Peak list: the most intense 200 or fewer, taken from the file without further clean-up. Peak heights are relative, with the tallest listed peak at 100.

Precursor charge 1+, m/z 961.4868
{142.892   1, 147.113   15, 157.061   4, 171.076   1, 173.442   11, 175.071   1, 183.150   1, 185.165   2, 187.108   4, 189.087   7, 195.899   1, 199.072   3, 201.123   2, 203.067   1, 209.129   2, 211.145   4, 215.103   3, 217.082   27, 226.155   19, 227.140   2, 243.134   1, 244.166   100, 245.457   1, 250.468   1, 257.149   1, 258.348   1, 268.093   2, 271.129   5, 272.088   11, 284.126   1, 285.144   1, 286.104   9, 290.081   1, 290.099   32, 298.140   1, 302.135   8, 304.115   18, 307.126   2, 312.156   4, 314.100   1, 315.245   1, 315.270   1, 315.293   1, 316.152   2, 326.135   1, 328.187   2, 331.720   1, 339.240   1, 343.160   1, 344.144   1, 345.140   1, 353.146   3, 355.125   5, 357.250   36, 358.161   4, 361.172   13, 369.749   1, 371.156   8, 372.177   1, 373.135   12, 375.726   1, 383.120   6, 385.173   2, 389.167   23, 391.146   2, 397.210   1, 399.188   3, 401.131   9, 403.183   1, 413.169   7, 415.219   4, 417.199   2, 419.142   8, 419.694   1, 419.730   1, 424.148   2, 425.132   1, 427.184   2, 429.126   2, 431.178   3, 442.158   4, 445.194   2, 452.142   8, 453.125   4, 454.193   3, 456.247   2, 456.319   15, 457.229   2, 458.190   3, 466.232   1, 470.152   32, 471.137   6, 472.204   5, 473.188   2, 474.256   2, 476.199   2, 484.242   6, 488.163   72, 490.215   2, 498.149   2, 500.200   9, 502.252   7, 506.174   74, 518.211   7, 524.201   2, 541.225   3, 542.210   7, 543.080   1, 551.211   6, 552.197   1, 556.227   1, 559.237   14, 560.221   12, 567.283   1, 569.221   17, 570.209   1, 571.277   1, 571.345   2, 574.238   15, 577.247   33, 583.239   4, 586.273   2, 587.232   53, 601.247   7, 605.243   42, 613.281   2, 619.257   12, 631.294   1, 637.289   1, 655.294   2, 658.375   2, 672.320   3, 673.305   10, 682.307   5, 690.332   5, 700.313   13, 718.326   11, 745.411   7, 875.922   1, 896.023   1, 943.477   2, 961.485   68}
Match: SESSDVLPK
Match probability: 0.99
Also possible: none found
Formula: C40H68N10O17
Calculated monoisotopic mass: 960.4764 Da
Error: +3.3 ppm
Explained intensity: 66%
Backbone bonds with an ion: 7 of 8
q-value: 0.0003
Protein: Keratin, type II cytoskeletal 8 (KRT8, P05787)
Organism: Homo sapiens
Order not shown by the fragments: S1-E2
Fragment assignments: y1 = 147.113, internal SS-H2O = 157.061, internal SS = 175.071, internal LP-CO = 183.150, internal DV-CO = 187.108, a2 = 189.087, internal SD = 203.067, internal LP = 211.145, internal DV = 215.103, b2 = 217.082, y2-H2O = 226.155, y2 = 244.166, internal SSD-H2O = 272.088, internal SDV-H2O = 284.126, internal SSD = 290.099, internal SDV = 302.135, b3 = 304.115, internal DVL = 328.187, y3-H2O = 339.240, y3 = 357.250, b4-H2O = 373.135, internal SSDV = 389.167, b4 = 391.146, internal SDVL = 415.219, internal ESSD = 419.142, y4 = 456.319, b5-H2O = 488.163, b5 = 506.174, y5 = 571.345, a6 = 577.247, b6-H2O = 587.232, b6 = 605.243, y6 = 658.375, a7 = 690.332, b7-H2O = 700.313, b7 = 718.326, y7 = 745.411, parent-H2O = 943.477, parent = 961.485

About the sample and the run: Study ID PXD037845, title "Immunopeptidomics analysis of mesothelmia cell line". The material is from Homo sapiens. No enzymatic digestion preceded the measurement of these peptides. MS used: Orbitrap Fusion.